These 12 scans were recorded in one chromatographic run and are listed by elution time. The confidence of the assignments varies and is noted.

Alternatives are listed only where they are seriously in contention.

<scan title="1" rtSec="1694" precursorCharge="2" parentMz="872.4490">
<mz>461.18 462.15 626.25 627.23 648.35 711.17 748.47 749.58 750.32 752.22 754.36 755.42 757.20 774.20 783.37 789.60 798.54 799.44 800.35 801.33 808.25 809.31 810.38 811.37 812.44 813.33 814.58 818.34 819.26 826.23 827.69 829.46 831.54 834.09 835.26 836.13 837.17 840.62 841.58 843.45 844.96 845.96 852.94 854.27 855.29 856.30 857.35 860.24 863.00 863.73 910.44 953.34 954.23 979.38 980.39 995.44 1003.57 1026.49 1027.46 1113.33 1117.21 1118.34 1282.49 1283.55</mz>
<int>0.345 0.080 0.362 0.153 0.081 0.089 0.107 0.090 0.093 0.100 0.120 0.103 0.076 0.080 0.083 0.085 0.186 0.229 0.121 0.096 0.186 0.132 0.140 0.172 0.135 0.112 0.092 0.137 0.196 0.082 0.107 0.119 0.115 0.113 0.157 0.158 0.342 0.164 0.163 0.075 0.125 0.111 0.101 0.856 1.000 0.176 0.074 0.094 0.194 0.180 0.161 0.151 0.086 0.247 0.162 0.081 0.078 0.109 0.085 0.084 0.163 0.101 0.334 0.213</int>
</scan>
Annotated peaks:
* 461.18 = y4+
* 711.17 = y6+
* 819.26 = b8+
* 1282.49 = y11+
Peptide matches:
1) YIGGAEEVLTLHEQGK (0.30)
2) RKEPDQLQTADGWAK with an M+1 precursor (0.15)
More than one peptide fits the precursor and some of the fragments.
Neutral mass: 1742.883 Da

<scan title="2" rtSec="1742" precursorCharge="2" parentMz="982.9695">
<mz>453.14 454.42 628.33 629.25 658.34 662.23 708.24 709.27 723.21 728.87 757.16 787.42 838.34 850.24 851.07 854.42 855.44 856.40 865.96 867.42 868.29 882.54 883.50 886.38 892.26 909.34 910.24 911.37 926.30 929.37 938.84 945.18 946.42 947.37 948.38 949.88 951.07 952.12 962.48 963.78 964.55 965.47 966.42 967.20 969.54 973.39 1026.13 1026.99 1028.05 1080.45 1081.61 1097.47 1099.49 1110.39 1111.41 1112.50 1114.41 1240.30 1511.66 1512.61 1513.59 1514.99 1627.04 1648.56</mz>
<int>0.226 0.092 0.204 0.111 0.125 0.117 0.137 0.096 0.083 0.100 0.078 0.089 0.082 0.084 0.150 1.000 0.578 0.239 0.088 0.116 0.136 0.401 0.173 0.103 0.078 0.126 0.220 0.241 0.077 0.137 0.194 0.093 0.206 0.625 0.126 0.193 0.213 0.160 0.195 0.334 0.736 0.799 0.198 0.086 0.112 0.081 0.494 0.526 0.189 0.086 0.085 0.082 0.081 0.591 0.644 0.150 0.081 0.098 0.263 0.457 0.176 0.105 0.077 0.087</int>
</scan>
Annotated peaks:
* 453.14 = b4+
* 628.33 = y6+
* 629.25 = y6+ isotope
* 757.16 = y7+
* 854.42 = y8+
* 855.44 = y8+ isotope
* 867.42 = b8+
* 882.54 = y16++
* 909.34 = b17++
* 926.30 = y17++
* 969.54 = y9+
* 973.39 = precursor-H2O++
* 1080.45 = y10-NH3+
* 1097.47 = y10+
* 1110.39 = b10+
* 1511.66 = y14+
Peptide matches:
1) ISHDPSTEQDPEPVDAVK with an M+1 precursor (0.99)
PTMs: none | Elemental formula: C83H130N22O33 | Share of listed intensity explained: 29% | Neutral mass: 1963.924 Da (M+1 peak)

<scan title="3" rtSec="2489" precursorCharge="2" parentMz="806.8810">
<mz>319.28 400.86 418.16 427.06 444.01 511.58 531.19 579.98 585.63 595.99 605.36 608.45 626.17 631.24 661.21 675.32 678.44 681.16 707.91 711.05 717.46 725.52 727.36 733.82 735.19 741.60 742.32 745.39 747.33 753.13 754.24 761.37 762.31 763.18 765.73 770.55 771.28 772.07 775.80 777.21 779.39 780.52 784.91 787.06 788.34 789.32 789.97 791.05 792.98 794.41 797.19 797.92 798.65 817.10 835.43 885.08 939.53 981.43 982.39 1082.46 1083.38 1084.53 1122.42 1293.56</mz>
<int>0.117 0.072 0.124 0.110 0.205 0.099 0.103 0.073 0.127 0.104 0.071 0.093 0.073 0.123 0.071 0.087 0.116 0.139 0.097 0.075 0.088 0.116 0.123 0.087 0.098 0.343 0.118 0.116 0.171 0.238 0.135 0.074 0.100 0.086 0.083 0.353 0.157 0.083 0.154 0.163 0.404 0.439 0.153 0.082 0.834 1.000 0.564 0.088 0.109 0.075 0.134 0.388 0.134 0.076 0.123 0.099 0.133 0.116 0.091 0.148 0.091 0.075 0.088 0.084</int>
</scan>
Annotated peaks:
* 319.28 = y3+
* 418.16 = y4+
* 531.19 = y5+
* 631.24 = b6+
* 661.21 = y6-NH3+
* 678.44 = y6+
* 761.37 = y7-H2O+
* 762.31 = y7-NH3+
* 779.39 = y7+
* 797.19 = precursor-H2O++
* 981.43 = y9+
* 982.39 = y9+ isotope
* 1082.46 = y10+
* 1083.38 = y10+ isotope
* 1293.56 = b12+
Peptide matches:
1) VEDGETSDTFIVSGR with an M+1 precursor (0.99)
PTMs: none | Elemental formula: C67H106N18O28 | Share of listed intensity explained: 18% | Neutral mass: 1611.747 Da (M+1 peak)

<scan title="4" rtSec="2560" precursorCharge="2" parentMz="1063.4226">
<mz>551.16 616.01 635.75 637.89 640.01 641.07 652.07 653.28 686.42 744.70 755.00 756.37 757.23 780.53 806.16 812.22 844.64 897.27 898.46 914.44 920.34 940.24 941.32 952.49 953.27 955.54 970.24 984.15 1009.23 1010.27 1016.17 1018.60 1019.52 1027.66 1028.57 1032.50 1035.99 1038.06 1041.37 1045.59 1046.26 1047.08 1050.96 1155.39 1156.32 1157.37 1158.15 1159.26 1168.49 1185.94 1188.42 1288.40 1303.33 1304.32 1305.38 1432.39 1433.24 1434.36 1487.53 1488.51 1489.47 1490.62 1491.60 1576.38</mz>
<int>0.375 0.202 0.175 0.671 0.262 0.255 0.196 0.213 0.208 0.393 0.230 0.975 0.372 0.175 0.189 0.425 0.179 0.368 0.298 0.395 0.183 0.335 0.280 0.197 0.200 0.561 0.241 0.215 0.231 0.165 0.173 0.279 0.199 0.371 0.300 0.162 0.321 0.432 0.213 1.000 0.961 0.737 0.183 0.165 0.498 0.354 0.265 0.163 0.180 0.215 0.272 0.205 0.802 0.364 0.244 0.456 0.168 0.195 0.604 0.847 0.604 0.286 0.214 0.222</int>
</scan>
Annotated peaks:
* 551.16 = y4+
* 652.07 = y5+
* 806.16 = b7-NH3+
* 812.22 = y6+
* 940.24 = y7+
* 953.27 = b8-NH3+
* 955.54 = y15++
* 970.24 = b8+
* 1156.32 = y9+
* 1157.37 = y9+ isotope
* 1303.33 = y10+
* 1304.32 = y10+ isotope
* 1432.39 = y11+
* 1433.24 = y11+ isotope
Peptide matches:
1) SEYNSLEFSEQC[+57.0215]TN[+0.9840]C[+57.0215]EK (0.95)
PTMs: carbamidomethylation on C12, deamidation on N14 and carbamidomethylation on C15 | Elemental formula: C86H128N22O37S2 | Share of listed intensity explained: 24% | Neutral mass: 2124.831 Da

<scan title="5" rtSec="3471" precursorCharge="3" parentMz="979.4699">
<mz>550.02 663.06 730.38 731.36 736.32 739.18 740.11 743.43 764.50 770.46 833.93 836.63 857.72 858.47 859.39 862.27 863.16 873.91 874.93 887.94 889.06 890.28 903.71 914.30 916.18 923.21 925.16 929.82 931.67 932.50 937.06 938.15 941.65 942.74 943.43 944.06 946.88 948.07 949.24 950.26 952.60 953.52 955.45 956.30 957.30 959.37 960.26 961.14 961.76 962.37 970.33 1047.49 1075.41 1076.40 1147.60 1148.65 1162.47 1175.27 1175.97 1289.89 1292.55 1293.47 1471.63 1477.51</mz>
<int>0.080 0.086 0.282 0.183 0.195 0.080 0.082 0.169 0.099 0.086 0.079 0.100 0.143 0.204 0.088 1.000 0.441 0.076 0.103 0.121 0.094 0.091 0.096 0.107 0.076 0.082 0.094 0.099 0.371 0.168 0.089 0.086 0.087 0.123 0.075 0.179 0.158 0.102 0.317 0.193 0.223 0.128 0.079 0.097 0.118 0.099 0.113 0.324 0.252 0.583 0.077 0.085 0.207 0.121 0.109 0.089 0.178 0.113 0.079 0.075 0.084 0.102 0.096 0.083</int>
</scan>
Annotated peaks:
* 730.38 = y14++ or b14-H2O++
* 887.94 = b17++
* 931.67 = b18++
* 1047.49 = b10+
* 1075.41 = y10+
* 1076.40 = y10+ isotope
* 1162.47 = y11+
* 1175.27 = y22++
* 1477.51 = b14+
Peptide matches:
1) SSNADLPPHQEIGMPSLSPTMSEGNIAR (0.50)
Neutral mass: 2935.388 Da

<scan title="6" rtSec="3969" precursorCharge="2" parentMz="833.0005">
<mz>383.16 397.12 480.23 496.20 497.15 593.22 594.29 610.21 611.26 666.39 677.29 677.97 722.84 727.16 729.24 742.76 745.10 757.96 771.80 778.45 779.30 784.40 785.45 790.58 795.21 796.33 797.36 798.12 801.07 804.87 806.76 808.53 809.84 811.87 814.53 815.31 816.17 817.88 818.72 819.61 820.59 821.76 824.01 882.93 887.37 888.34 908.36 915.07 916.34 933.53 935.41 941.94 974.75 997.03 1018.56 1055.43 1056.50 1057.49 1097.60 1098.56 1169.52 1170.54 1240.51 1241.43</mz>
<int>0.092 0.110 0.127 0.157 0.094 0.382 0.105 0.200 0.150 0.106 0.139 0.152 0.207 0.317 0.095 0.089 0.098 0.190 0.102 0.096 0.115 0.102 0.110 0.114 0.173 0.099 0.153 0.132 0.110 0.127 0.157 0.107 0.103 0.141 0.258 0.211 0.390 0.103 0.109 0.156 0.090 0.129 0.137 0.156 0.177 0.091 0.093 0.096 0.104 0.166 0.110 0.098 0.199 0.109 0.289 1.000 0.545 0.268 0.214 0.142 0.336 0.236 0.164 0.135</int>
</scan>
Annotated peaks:
* 397.12 = a4+
* 496.20 = b5+
* 593.22 = b6-NH3+
* 594.29 = b6-NH3+ isotope
* 610.21 = b6+
* 677.29 = y13++
* 727.16 = y14++
* 778.45 = b8+
* 824.01 = precursor-H2O++
* 887.37 = y8+
* 888.34 = y8+ isotope
* 1055.43 = y10+
* 1056.50 = y10+ isotope
* 1169.52 = y11+
* 1170.54 = y11+ isotope
* 1240.51 = y12+
* 1241.43 = y12+ isotope
Peptide matches:
1) VLVIANPANTN[+0.9840]ALILK (0.40)
2) VLVIANPAN[+0.9840]TNALILK (0.25)
Too few site-determining ions to place the modification firmly.
Neutral mass: 1663.986 Da

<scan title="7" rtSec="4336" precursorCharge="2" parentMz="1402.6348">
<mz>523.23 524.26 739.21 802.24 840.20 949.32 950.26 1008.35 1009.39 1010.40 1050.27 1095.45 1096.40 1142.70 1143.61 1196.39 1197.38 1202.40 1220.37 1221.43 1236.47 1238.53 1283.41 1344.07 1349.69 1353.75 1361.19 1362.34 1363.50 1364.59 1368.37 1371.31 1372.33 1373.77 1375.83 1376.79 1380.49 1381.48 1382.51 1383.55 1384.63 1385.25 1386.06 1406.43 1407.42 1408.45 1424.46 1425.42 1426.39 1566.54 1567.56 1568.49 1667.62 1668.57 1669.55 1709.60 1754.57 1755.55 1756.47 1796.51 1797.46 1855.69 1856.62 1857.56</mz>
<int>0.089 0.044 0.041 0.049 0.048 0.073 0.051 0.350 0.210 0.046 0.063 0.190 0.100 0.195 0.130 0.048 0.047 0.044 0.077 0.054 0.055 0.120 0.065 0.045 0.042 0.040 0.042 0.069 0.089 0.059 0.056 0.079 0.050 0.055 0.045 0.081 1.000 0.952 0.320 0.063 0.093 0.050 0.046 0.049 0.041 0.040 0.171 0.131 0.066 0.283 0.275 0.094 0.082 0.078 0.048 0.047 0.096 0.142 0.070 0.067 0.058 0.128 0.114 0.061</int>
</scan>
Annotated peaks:
* 523.23 = y5+
* 739.21 = y7+
* 802.24 = b7+
* 840.20 = y8+
* 949.32 = b8+
* 950.26 = b8+ isotope
* 1008.35 = y10+
* 1009.39 = y10+ isotope
* 1050.27 = b9+
* 1095.45 = y11+
* 1096.40 = y11+ isotope
* 1142.70 = y22++
* 1196.39 = y12+
* 1220.37 = b11-H2O+
* 1238.53 = b11+
* 1283.41 = y13+
* 1363.50 = y14-NH3+
* 1364.59 = y14-NH3+ isotope
* 1380.49 = y14+
* 1381.48 = y14+ isotope
* 1406.43 = b12-H2O+
* 1424.46 = b12+
* 1425.42 = b12+ isotope
* 1566.54 = y15+
* 1567.56 = y15+ isotope
* 1667.62 = y16+
* 1668.57 = y16+ isotope
* 1709.60 = b15+
* 1754.57 = y17+
* 1796.51 = b16+
* 1797.46 = b16+ isotope
* 1855.69 = y18+
* 1856.62 = y18+ isotope
Peptide matches:
1) MMEEPLAFTSTWPSTSPATTN[+0.9840]GGYAR (0.90)
PTMs: deamidation on N21 | Elemental formula: C122H182N30O42S2 | Share of listed intensity explained: 72% | Neutral mass: 2803.255 Da

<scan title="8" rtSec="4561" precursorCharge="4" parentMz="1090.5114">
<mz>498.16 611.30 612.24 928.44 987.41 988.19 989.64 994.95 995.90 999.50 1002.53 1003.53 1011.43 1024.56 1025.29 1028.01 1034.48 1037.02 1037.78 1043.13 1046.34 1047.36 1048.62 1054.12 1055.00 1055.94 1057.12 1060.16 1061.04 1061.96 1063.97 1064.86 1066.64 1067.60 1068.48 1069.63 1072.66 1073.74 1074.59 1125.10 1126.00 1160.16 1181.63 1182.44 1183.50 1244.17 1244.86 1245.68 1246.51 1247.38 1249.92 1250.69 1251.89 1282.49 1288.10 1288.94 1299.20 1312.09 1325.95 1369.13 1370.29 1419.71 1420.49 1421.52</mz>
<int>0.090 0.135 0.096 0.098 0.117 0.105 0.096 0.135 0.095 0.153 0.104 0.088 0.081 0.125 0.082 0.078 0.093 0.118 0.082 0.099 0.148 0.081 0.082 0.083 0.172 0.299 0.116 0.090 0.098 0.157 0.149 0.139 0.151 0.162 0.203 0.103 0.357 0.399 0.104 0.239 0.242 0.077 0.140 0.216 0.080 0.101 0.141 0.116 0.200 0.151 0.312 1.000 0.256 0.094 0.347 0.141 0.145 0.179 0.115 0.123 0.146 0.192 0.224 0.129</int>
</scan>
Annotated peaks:
* 498.16 = b5+
* 611.30 = b6+
* 1055.94 = b19++
* 1067.60 = y17++
* 1125.10 = y18++
* 1181.63 = y19++
* 1246.51 = y20++
* 1249.92 = y31+++
* 1369.13 = y22++
* 1419.71 = y23++
Peptide matches:
1) ALEAILPQKPSMQLTDMELDEC[+57.0215]EETTLHDVNIEEEMR with an M+1 precursor (0.80)
Neutral mass: 4358.016 Da (M+1 peak)

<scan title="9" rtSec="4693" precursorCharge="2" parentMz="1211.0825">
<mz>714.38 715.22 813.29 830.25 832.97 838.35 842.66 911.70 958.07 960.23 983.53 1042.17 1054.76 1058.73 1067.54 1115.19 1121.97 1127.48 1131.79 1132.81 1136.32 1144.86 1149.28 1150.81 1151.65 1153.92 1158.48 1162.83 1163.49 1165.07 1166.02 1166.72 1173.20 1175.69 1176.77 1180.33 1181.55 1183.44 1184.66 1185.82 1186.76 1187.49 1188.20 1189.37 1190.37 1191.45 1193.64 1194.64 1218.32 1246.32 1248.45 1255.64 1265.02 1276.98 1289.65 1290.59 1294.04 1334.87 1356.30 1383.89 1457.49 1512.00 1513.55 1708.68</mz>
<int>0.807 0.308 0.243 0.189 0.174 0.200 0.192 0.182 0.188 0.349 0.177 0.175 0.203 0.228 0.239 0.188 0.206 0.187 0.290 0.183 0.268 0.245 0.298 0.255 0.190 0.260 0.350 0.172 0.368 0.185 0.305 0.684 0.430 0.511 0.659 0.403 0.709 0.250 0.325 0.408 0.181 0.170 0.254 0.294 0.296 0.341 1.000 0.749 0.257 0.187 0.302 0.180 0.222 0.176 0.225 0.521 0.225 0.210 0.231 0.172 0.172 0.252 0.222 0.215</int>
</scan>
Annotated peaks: none made
Peptide matches: no confident match
Neutral mass: 2420.150 Da

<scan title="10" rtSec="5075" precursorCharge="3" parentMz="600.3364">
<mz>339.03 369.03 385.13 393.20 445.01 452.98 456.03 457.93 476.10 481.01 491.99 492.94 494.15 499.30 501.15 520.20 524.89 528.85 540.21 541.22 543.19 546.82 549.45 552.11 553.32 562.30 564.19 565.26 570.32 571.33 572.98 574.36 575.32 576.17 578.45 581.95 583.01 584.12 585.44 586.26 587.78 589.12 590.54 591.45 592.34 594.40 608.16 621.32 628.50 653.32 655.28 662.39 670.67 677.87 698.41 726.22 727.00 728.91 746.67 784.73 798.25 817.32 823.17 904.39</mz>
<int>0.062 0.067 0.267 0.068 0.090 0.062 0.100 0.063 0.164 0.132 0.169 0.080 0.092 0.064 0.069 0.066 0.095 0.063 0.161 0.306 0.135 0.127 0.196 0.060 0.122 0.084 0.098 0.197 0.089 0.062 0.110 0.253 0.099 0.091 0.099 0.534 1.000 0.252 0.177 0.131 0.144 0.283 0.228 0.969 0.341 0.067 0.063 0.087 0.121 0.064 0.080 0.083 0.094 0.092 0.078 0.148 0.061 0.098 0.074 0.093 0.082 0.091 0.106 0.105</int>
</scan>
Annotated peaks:
* 476.10 = y4+
* 501.15 = y9++
* 589.12 = y5+
* 594.40 = precursor-H2O+++
* 653.32 = b13-H2O++
* 662.39 = b13++ or y13-H2O++
* 726.22 = b14++
* 728.91 = y14++
* 798.25 = b8+
* 817.32 = y7+
Peptide matches:
1) DVKN[+0.9840]GLGILADILQNSK (0.90)
PTMs: deamidation on N4 | Elemental formula: C78H135N21O27 | Share of listed intensity explained: 12% | Neutral mass: 1797.987 Da

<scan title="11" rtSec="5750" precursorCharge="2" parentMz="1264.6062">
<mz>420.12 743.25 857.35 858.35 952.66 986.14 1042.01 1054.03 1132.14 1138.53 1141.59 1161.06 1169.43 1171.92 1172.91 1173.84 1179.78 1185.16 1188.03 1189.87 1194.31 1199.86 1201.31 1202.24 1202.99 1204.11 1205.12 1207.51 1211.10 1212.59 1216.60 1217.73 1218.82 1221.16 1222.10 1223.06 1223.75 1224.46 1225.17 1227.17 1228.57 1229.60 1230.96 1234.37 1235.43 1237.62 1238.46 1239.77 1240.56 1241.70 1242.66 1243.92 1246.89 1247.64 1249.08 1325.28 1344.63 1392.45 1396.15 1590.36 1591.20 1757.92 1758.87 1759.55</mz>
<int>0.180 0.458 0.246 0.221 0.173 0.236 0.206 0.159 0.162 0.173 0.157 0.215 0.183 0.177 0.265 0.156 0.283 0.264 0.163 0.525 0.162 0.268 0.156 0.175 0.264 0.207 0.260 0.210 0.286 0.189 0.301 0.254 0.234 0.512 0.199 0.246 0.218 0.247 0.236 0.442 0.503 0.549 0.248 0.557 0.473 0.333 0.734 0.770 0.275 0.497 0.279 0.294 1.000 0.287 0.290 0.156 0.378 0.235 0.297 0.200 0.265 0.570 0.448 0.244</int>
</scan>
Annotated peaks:
* 420.12 = y4+
* 743.25 = y7+ or b7-NH3+
* 857.35 = y8+
* 1229.60 = b11-H2O+
Peptide matches:
1) SVSQLMNLMDQFM[+15.9949]ENPLLSASR with an M+1 precursor (0.40)
2) SVSQLMNLM[+15.9949]DQFMENPLLSASR with an M+1 precursor (0.10)
Too few site-determining ions to place the modification firmly.
Neutral mass: 2527.198 Da (M+1 peak)

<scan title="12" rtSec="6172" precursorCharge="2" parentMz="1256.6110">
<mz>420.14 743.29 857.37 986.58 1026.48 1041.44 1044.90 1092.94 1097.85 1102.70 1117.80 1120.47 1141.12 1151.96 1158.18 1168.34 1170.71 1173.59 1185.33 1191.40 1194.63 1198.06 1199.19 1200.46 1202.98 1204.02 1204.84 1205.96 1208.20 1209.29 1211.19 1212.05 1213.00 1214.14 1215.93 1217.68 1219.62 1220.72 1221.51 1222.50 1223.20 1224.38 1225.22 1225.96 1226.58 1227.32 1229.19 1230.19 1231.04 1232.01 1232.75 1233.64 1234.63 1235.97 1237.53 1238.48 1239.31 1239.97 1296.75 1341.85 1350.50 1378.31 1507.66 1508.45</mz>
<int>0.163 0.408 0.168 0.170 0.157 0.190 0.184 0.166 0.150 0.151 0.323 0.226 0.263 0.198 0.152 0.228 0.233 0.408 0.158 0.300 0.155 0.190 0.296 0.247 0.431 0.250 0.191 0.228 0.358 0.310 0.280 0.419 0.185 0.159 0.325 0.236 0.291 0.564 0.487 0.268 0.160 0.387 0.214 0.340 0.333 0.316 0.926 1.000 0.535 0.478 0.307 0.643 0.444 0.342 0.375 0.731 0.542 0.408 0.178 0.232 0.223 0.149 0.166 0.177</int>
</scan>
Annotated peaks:
* 420.14 = y4+
* 743.29 = y7+
* 857.37 = y8+
* 986.58 = y9+
* 1117.80 = y10+
* 1219.62 = a11+
* 1507.66 = y13+ or b13-H2O+
Peptide matches:
1) SVSQLMNLMDQFMENPLLSASR with an M+1 precursor (0.50)
2) SVSQLMN[+0.9840]LMDQFMENPLLSASR (0.10)
Either deamidation, or the instrument picked a heavier isotope.
Neutral mass: 2511.207 Da (M+1 peak)

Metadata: Protein digestion was performed with trypsin. For these spectra the fragmentation method was CID. Fragments were measured at unit resolution, so match them within 0.5 m/z.